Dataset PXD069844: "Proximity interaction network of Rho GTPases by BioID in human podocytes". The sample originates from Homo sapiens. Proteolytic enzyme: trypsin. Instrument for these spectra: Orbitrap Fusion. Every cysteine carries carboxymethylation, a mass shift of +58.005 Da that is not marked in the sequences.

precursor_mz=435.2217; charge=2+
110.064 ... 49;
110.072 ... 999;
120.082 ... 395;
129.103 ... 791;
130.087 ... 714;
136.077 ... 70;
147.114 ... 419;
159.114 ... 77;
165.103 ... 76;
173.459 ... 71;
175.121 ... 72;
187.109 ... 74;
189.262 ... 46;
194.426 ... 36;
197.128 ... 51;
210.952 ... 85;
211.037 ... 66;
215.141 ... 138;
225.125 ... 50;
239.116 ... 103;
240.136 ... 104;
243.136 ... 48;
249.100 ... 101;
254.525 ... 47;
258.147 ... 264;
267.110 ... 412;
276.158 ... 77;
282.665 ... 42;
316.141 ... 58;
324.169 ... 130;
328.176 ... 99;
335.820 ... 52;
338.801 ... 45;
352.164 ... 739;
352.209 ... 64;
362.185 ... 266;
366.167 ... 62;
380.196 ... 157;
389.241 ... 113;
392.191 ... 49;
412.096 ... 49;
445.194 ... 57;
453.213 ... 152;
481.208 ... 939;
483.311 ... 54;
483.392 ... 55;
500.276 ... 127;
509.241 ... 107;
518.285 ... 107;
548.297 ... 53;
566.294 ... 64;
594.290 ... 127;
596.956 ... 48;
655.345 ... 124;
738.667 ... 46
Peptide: [+27.9949]-SVHELEK
Confidence: 0.80
Could also be: S[+27.9949]VHELEK - 0.10
The peaks do not settle the modification site.
Taxon: Homo sapiens; Neutral mass: 868.429 Da
Labelled peaks (best match): [(110.072, "H immonium"), (481.208, "b4"), (129.103, "y1-H2O"), (352.164, "b3"), (130.087, "y1-NH3"), (147.114, "y1"), (267.110, "int HE"), (362.185, "int HEL-H2O"), (258.147, "y2-H2O"), (380.196, "int HEL"), (453.213, "a4"), (215.141, "int EL-CO"), (324.169, "a3"), (500.276, "y4-H2O"), (594.290, "b5"), (655.345, "y5"), (389.241, "y3"), (518.285, "y4"), (509.241, "int HELE"), (239.116, "int HE-CO"), (249.100, "int HE-H2O"), (328.176, "y5(2+)"), (276.158, "y2"), (187.109, "a2"), (566.294, "a5"), (225.125, "int EL-H2O"), (243.136, "int EL")]